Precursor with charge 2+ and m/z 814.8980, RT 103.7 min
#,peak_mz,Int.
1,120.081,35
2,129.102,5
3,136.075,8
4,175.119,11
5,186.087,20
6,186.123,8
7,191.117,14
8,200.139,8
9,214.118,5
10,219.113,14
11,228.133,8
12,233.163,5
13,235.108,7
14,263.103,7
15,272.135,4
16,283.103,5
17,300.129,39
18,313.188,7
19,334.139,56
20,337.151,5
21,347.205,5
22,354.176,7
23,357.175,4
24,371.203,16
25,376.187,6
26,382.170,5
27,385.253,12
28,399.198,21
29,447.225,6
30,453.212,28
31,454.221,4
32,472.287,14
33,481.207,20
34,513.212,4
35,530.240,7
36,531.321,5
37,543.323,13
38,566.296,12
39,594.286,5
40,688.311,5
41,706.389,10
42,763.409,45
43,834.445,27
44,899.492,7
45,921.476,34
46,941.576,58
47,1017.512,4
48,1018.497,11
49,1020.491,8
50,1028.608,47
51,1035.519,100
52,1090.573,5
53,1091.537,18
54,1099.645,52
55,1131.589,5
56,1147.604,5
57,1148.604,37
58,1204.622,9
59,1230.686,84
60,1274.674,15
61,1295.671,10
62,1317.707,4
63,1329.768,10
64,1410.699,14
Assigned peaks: 120.08 -> immonium F, 136.08 -> immonium Y, 175.12 -> y1, 191.12 -> a2, 200.14 -> int(IN-CO), 219.11 -> b2, 228.13 -> int(IN), 235.11 -> int(YA), 263.10 -> int(DF), 334.14 -> b3, 376.19 -> int(DFI), 385.25 -> y3, 447.23 -> int(ADFI), 453.21 -> a4, 472.29 -> y4, 481.21 -> b4, 543.32 -> y5, 566.30 -> y11-NH3(2+), 594.29 -> b5, 706.39 -> y6, 763.41 -> y7, 834.45 -> y8, 921.48 -> y9, 1017.51 -> y10-H2O, 1018.50 -> y10-NH3, 1035.52 -> y10, 1148.60 -> y11, 1295.67 -> y12, 1410.70 -> y13
First choice: FADFINSAGYASPIR
How sure: good, 90%
Modified residues: none
Chemical formula: C75H109N19O22
Intensity explained: 53%
Backbone bonds with an ion: 12 of 14
Residues whose order the peaks leave open: F1-A2, P13-I14

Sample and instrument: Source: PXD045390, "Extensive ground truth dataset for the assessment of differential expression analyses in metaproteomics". The protease here was trypsin. Instrument: Orbitrap Exploris 480, HCD.